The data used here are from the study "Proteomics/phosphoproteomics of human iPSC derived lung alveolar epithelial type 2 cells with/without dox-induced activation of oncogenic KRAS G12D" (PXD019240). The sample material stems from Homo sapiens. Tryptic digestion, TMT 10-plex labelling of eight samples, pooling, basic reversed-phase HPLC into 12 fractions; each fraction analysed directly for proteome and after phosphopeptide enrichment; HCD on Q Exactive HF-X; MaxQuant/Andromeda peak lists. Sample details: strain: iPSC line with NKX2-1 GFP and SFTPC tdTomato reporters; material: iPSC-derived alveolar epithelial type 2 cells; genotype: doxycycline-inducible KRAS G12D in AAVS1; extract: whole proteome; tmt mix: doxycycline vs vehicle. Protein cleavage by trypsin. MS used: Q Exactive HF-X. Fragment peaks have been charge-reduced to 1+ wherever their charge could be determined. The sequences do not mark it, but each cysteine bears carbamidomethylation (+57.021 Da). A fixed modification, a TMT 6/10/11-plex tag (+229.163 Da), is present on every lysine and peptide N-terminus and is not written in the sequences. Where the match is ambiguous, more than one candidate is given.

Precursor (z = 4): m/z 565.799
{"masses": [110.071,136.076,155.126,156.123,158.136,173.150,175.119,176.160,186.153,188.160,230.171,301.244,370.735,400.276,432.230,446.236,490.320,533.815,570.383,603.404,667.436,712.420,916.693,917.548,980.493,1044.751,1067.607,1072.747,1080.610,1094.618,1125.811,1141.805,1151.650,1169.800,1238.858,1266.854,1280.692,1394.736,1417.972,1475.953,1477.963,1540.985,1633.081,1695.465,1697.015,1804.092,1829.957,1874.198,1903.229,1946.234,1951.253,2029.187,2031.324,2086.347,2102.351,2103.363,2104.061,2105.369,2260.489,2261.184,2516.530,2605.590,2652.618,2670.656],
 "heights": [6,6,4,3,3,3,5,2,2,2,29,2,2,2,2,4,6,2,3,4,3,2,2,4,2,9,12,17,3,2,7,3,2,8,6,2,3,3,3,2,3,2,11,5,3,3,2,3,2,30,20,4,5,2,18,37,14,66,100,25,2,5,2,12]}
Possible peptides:
* SDKQYAENYTRPSSR - 90%
PTMs: only the fixed ones | Elemental formula: C91[13C]8H156N26[15N]2O32 | Explained intensity: 11% | Cleavages seen: 8 of 14 | Source protein: Leucine-rich repeat flightless-interacting protein 2 (LRRFIP2, Q9Y608) | Organism: Homo sapiens | Measured neutral mass: 2259.167 Da | Order not fixed by the main ion series: S1-D2, K3-Q4, Y9-R11, P12-S14
Fragment ions:
  136.076 immonium Y
  175.119 y1
  230.171 cleaved tag
  432.230 b2
  446.236 y4
  917.548 b4
  980.493 y8
  1080.610 b5
  1151.650 b6
  1280.692 b7
  1394.736 b8